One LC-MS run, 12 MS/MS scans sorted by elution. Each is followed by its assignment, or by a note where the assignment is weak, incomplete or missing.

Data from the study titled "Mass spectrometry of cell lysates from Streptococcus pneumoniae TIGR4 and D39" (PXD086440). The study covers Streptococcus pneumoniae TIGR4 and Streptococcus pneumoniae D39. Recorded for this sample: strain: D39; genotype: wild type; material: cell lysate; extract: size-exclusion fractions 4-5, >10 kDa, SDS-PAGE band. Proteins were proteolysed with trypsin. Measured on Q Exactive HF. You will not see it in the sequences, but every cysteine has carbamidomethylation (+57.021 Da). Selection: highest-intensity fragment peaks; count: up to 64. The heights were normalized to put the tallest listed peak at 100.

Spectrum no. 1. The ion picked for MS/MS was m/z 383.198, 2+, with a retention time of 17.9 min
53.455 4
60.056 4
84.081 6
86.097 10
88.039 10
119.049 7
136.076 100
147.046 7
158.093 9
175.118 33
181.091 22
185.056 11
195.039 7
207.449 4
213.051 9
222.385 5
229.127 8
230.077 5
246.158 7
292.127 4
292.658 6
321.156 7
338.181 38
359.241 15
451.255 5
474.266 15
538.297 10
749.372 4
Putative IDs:
- YGADALR	weak
- FGSDLAR	very weak
More than one sequence is compatible with the scan.
Fragment assignments under the best match: 86.097 -> imm L/I | 88.039 -> imm D | 136.076 -> imm Y | 158.093 -> y1-NH3 | 175.118 -> y1 | 229.127 -> y4-NH3²⁺ | 292.127 -> b3 | 292.658 -> y6-H2O²⁺ | 359.241 -> y3 | 474.266 -> y4

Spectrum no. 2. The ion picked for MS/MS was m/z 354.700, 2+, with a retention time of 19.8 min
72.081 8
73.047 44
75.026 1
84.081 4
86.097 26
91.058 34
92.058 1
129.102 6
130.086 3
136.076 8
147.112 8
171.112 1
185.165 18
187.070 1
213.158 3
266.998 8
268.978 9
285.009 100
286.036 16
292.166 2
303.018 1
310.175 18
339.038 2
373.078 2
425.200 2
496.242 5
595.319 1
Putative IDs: unknown

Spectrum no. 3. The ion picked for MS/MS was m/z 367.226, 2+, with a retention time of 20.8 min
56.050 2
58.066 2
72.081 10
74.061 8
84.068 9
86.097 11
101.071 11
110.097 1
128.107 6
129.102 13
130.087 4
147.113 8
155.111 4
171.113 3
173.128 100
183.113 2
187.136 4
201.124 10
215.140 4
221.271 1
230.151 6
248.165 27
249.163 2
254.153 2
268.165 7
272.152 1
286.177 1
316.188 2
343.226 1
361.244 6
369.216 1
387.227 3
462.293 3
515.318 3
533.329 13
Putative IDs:
- TVATITK	strong
Fragment assignments: 72.081 -> imm V | 74.061 -> a1 | 86.097 -> imm L/I | 129.102 -> y1-H2O | 130.087 -> y1-NH3 | 147.113 -> y1 | 171.113 -> int VA | 173.128 -> a2 | 183.113 -> b2-H2O | 201.124 -> b2 | 215.140 -> int TI | 230.151 -> y2-H2O | 248.165 -> y2 | 254.153 -> b3-H2O | 268.165 -> int ATI-H2O | 286.177 -> int ATI | 316.188 -> int TIT | 361.244 -> y3 | 387.227 -> int ATIT | 462.293 -> y4 | 515.318 -> y5-H2O | 533.329 -> y5

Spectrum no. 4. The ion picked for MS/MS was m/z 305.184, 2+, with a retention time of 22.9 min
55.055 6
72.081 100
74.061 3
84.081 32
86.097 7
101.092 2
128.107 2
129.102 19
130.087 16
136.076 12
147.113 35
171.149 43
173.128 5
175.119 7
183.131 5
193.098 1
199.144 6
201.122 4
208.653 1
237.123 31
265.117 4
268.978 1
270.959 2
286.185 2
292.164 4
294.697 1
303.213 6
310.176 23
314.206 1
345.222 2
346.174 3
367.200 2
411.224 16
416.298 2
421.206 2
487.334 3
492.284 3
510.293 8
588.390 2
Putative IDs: no peptide assigned

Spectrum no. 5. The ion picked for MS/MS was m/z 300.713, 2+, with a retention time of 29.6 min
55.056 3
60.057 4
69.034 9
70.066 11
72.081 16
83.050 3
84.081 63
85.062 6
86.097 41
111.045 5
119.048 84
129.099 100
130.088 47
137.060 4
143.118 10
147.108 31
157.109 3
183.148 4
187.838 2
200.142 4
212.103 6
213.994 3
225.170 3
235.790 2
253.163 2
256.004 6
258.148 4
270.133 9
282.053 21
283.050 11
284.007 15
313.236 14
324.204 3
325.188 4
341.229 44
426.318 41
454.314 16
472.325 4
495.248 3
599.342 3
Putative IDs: not identified

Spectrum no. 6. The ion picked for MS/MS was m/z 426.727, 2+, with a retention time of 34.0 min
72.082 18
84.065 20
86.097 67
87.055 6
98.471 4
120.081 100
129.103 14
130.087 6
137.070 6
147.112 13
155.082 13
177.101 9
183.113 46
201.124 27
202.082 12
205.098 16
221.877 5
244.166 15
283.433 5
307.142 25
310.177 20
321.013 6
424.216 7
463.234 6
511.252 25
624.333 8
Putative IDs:
- EVISNYK	strong
Fragment assignments: 72.082 -> imm V | 86.097 -> imm L/I | 87.055 -> imm N | 129.103 -> y1-H2O | 130.087 -> y1-NH3 | 147.112 -> y1 | 201.124 -> a2 | 310.177 -> y2 | 424.216 -> y3 | 511.252 -> y4 | 624.333 -> y5

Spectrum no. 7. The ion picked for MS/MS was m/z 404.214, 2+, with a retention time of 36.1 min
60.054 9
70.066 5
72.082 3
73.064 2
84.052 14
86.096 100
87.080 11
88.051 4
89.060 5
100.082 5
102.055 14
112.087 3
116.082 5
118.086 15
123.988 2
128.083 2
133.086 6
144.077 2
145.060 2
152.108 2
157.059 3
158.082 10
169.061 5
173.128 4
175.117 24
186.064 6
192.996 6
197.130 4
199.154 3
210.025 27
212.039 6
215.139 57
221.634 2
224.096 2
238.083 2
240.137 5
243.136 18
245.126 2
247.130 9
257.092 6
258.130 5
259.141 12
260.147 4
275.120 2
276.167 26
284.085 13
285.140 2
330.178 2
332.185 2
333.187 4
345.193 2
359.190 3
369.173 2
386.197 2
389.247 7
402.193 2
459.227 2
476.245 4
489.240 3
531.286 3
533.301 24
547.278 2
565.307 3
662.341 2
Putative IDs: not identified

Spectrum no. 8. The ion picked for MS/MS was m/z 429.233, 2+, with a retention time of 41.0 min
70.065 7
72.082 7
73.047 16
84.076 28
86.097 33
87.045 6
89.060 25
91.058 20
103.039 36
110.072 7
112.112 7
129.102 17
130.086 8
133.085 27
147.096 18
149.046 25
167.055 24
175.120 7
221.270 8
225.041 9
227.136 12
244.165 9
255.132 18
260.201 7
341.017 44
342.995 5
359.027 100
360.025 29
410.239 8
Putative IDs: unidentified

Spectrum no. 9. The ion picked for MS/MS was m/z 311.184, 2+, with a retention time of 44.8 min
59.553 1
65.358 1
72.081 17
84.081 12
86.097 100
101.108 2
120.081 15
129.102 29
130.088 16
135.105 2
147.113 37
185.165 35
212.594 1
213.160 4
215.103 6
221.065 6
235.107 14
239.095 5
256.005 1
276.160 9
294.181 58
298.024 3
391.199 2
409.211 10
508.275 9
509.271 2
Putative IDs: unassigned

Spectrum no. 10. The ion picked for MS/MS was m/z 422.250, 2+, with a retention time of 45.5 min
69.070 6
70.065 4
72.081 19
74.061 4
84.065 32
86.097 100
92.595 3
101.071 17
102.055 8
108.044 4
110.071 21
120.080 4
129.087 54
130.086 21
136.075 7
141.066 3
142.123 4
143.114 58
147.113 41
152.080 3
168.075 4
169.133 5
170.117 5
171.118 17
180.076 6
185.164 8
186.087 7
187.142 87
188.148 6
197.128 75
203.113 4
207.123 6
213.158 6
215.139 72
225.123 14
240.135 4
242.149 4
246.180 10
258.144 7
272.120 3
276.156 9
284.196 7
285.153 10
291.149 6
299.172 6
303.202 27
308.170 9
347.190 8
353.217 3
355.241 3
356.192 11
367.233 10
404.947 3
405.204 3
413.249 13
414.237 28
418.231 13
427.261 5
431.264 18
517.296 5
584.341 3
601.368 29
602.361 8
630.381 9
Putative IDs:
- EIGIQGVK	strong
Fragment assignments: 72.081 -> imm V | 86.097 -> imm L/I | 101.071 -> imm Q | 102.055 -> a1 | 130.086 -> y1-NH3 | 147.113 -> y1 | 215.139 -> a2 | 225.123 -> b2-H2O | 246.180 -> y2 | 284.196 -> int IGI | 285.153 -> int QGV | 299.172 -> int GIQ | 303.202 -> y3 | 356.192 -> int GIQG | 413.249 -> p-H2O²⁺ | 414.237 -> y4-NH3 | 431.264 -> y4 | 584.341 -> y6-NH3 | 601.368 -> y6
Further peaks fit a co-eluting peptide: TLLVAAEK (2+), giving 276.156 -> y2 | 347.190 -> y3 | 418.231 -> y4 | 517.296 -> y5 | 630.381 -> y6

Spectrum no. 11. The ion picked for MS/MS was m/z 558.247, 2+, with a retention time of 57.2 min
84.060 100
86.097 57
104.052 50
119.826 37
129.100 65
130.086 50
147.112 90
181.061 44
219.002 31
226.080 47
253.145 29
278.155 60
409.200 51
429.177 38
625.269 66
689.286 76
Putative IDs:
- QNTFTDMMK	strong
Fragment assignments: 104.052 -> imm M | 130.086 -> y1-NH3 | 147.112 -> y1 | 226.080 -> b2-NH3 | 278.155 -> y2 | 409.200 -> y3 | 625.269 -> y5 | 689.286 -> b6-H2O

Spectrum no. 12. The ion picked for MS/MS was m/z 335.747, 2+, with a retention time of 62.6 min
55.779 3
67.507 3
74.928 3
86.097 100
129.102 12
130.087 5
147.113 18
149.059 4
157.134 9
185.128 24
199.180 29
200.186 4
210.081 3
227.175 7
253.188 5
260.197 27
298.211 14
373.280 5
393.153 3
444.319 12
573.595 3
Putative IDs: unknown